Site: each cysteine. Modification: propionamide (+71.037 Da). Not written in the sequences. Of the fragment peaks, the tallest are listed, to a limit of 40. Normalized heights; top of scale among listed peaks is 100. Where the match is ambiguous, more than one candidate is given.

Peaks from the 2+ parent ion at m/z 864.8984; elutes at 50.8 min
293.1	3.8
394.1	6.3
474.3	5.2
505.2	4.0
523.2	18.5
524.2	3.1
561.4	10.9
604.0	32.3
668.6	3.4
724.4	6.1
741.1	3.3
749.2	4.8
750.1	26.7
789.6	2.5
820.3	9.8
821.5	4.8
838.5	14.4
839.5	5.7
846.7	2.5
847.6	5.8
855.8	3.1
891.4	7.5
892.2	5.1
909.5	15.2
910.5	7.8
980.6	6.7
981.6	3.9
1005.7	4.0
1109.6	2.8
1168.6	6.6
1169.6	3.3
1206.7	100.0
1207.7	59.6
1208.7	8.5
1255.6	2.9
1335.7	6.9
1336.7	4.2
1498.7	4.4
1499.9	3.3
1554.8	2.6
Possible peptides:
1. TEYEPEAANYSWIR - 99%
Elemental formula: C78H109N19O26 | Calculated mass: 1727.7791 Da | Matched intensity: 88% | Bond coverage: 11 of 13 | Precursor neutral mass: 1727.782 Da | Order taken from the database: T1-E2, W12-I13
Labelled peaks:
* 1206.7 = y(10)
* 1207.7 = y(10) M+1
* 604.0 = y(10)++
* 750.1 = y(12)++
* 523.2 = b(4)
* 909.5 = y(7)
* 838.5 = y(6)
* 561.4 = y(4)
* 820.3 = b(7)
* 910.5 = y(7) M+1
* 891.4 = b(8)
* 1335.7 = y(11)
* 980.6 = y(8)
* 1168.6 = b(10)
* 394.1 = b(3)
* 724.4 = y(5)
* 839.5 = y(6) M+1
* 474.3 = y(3)
* 1498.7 = y(12)
* 1336.7 = y(11) M+1
* 505.2 = b(4)-H2O
* 981.6 = y(8) M+1
* 1499.9 = y(12) M+1
* 1169.6 = b(10) M+1
* 524.2 = b(4) M+1
* 1255.6 = b(11)
* 1109.6 = y(9)
* 1554.8 = b(13)

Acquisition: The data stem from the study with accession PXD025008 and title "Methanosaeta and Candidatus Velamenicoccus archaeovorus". The sample: run type: fraction series; organism: Methanosaeta and Candidatus Velamenicoccus archaeovorus (enrichment culture); material: cells; medium: methanogenic medium with limonene as carbon source; fraction: gel slice 02. The proteins had been digested by trypsin. Peptides were fragmented with CID and the spectra were recorded on LTQ Orbitrap Velos. Fragment masses are of low resolution, good to about 0.5 m/z.